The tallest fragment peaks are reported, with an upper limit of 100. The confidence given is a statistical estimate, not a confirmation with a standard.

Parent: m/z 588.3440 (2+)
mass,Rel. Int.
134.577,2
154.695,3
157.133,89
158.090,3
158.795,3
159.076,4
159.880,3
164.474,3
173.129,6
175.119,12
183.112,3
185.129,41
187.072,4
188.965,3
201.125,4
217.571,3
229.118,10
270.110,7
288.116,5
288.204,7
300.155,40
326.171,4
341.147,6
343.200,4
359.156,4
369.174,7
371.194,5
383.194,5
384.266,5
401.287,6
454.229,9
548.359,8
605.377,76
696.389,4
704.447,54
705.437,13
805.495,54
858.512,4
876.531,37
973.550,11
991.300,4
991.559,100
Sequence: ALDATVGFLLR
Reliability: 0.99
Next best: none found
Molecular formula: C54H90N14O15; Theoretical neutral mass: 1174.6710 Da; Precursor error: +2.1 ppm; Intensity explained: 87%; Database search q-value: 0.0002; Protein match: DUF19 domain-containing protein (RvY_13228-1, A0A1D1VUN8); Species: Ramazzottius varieornatus; Residues whose order the peaks leave open: A1-L2
Ion assignments: y9 = 991.559 | a2 = 157.133 | y5 = 605.377 | y7 = 805.495 | y6 = 704.447 | b2 = 185.129 | b3 = 300.155 | y8 = 876.531 | y1 = 175.119 | y9-H2O = 973.550 | internal LD = 229.118 | b5-H2O = 454.229 | y4 = 548.359 | y2 = 288.204 | internal TV-CO = 173.129 | y3 = 401.287 | b4 = 371.194 | internal DA = 187.072 | internal TV = 201.125 | a4 = 343.200 | internal DA-CO = 159.076 | y1-NH3 = 158.090 | internal TV-H2O = 183.112

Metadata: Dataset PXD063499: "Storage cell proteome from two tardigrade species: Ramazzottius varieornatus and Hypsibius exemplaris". Species listed for the study: Ramazzottius varieornatus and Hypsibius exemplaris. Conditions of this sample: material: storage cells; treatment: starved 48 h. Digestion was done with trypsin. The instrument was Orbitrap Exploris 480, and the fragmentation method was HCD.